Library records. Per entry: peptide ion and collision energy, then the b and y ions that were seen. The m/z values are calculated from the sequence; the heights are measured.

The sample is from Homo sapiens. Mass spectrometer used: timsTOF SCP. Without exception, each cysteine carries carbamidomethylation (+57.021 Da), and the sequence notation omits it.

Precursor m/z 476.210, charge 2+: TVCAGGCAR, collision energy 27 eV
[201.123,2%] = b2
[246.156,3%] = y2
[361.154,7%] = b3
[406.187,3%] = y3
[432.191,2%] = b4
[463.208,13%] = y4
[489.213,1%] = b5
[520.230,62%] = y5
[591.267,61%] = y6
[706.265,1%] = b7
[751.297,100%] = y7
[850.366,3%] = y8

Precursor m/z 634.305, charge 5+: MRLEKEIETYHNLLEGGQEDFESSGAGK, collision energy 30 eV
[391.688,71%] = y8(2+)
[419.225,37%] = y5
[506.257,56%] = y6
[635.299,98%] = y7
[715.858,42%] = b11(2+)
[772.880,28%] = b12(2+)
[782.368,45%] = y8
[829.422,57%] = b13(2+)
[869.400,52%] = y17(2+)
[897.395,100%] = y9
[950.485,93%] = b15(2+)
[1007.507,67%] = b17(2+)

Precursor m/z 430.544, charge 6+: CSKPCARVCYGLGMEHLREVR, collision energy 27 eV
[274.187,48%] = y2
[280.169,24%] = y4(2+)
[336.711,60%] = y5(2+)
[403.230,30%] = y3
[405.241,21%] = y6(2+)
[469.762,32%] = y7(2+)
[473.218,18%] = b4
[480.231,35%] = b8(2+)
[535.282,27%] = y8(2+)
[559.331,11%] = y4
[560.246,26%] = b9(2+)
[563.793,100%] = y9(2+)
[620.335,16%] = y10(2+)
[641.778,23%] = b10(2+)
[648.846,40%] = y11(2+)
[670.289,38%] = b11(2+)
[672.415,14%] = y5
[730.377,25%] = y12(2+)
[1053.511,22%] = y17(2+)

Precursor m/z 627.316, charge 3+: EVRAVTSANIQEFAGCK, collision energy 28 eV
[307.143,59%] = y2
[364.165,29%] = y3
[407.725,56%] = b8(2+)
[420.189,69%] = y7(2+)
[435.202,28%] = y4
[464.746,6%] = b9(2+)
[521.288,81%] = b10(2+)
[533.753,43%] = y9(2+)
[555.325,48%] = b5
[582.270,100%] = y5
[649.839,46%] = b12(2+)
[656.373,22%] = b6
[711.313,54%] = y6
[743.405,21%] = b7
[758.891,39%] = b14(2+)
[814.442,41%] = b8
[839.372,58%] = y7
[928.485,79%] = b9
[952.456,5%] = y8
[1041.569,31%] = b10
[1066.499,13%] = y9

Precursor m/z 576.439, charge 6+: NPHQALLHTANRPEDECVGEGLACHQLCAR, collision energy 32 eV
[349.162,34%] = b3
[406.187,25%] = y3
[508.232,100%] = y8(2+)
[519.271,58%] = y4
[564.774,94%] = y9(2+)
[647.329,57%] = y5
[686.316,57%] = y12(2+)
[774.426,49%] = b7
[784.388,18%] = y6
[880.387,84%] = y15(2+)
[944.419,48%] = y7
[992.458,62%] = b17(2+)
[1015.456,42%] = y8

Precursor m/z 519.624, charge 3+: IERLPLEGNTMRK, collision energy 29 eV
[305.190,94%] = b5(2+)
[399.235,83%] = b3
[434.254,38%] = y3
[512.319,56%] = b4
[535.302,26%] = y4
[609.372,55%] = b5
[649.345,62%] = y5
[706.366,100%] = y6
[722.390,59%] = y12(2+)
[722.456,99%] = b6
[835.409,70%] = y7
[948.493,29%] = y8

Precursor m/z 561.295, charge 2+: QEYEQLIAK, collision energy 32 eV
[218.150,32%] = y2
[331.234,74%] = y3
[421.172,14%] = b3
[444.318,100%] = y4
[572.377,64%] = y5
[678.273,47%] = b5
[701.419,62%] = y6
[864.483,32%] = y7